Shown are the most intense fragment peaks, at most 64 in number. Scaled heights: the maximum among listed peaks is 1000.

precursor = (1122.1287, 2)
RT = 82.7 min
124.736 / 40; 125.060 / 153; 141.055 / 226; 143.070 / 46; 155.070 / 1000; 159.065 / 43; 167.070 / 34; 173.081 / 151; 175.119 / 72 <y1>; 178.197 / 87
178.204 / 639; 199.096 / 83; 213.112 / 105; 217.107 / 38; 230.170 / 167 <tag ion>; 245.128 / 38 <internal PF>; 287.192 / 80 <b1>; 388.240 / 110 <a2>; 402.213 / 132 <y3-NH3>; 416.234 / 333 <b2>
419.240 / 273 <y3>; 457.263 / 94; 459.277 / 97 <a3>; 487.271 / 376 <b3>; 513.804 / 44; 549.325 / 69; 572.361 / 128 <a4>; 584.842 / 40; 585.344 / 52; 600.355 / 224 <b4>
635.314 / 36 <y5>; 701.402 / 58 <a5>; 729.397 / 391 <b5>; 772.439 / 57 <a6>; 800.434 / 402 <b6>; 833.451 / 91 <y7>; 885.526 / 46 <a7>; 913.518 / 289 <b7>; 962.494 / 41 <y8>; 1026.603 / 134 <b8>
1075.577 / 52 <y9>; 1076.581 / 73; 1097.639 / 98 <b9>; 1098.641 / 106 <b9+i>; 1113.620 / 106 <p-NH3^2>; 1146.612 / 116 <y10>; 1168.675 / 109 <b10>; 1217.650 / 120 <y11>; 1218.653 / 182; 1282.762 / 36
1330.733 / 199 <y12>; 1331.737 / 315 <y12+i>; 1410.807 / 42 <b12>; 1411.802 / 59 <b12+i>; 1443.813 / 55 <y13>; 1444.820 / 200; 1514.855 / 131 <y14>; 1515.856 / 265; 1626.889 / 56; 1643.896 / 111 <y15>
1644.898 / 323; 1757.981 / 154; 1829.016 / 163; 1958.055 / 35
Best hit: [TMT6plex]-GEAIEAILAALEVVSEPFR
Chance of being right: 99%
Calculated mass: 2242.2412 Da; Error: +0.7 ppm; Share of listed intensity explained: 54%; Bond coverage: 15 of 18; Protein: 26S proteasome non-ATPase regulatory subunit 2 (Psmd2, Q8VDM4); Organism: Mus musculus

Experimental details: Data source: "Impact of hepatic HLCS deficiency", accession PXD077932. The sample is from Mus musculus. The sample: run type: fraction series; material: liver; genotype: Hlcs floxed; time: 24 h fasted; tmt mix: eGFP-injected control and iCre-injected Hlcs liver knockout; fraction: 24. Proteins were digested with trypsin. Precursors were fragmented using HCD; instrument: Orbitrap Fusion Lumos.